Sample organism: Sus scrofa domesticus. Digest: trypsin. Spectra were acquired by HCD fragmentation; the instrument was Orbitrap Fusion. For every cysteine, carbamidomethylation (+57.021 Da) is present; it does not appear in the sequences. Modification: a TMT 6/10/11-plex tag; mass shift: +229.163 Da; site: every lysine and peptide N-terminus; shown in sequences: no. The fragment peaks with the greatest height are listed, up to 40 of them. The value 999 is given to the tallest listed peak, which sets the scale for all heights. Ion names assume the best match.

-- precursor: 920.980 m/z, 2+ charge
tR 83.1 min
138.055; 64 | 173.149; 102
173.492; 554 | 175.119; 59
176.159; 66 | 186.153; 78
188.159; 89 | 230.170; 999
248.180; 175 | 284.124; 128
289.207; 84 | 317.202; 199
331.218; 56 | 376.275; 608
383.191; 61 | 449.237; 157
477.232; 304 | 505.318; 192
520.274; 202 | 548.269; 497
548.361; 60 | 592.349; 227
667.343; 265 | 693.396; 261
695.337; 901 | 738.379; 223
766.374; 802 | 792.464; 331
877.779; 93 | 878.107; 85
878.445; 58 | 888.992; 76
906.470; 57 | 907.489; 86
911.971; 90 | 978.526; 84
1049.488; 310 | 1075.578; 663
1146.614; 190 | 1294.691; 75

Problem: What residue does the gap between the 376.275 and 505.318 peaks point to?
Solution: The gap comes to 129.043. The residue that fits is glutamate (E), residue mass 129.043.

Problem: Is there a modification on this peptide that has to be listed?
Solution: No modifications to list.

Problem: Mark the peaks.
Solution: 376.275 is y1; 505.318 is y2; 592.349 is y3; 693.396 is y4; 792.464 is y5; 907.489 is y6; 978.526 is y7; 1075.578 is y8; 1146.614 is y9; 317.202 is b1; 477.232 is b2; 548.269 is b3; 695.337 is b4; 766.374 is b5; 1049.488 is b8; 289.207 is a1; 449.237 is a2; 520.274 is a3; 667.343 is a4; 738.379 is a5; 911.971 is parent-H2O++; 284.124 is PAD internal; 383.191 is PADV internal; 230.170 is intact tag

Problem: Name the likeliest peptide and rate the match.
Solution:
1) SCAFAPADVTSEK (confident)

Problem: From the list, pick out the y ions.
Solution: y1, y2, y3, y4, y5, y6, y7, y8 and y9.

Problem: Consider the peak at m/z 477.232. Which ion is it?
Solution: m/z 477.232 is labelled b2, which refers to the first 2 residues (SC), charge 1+.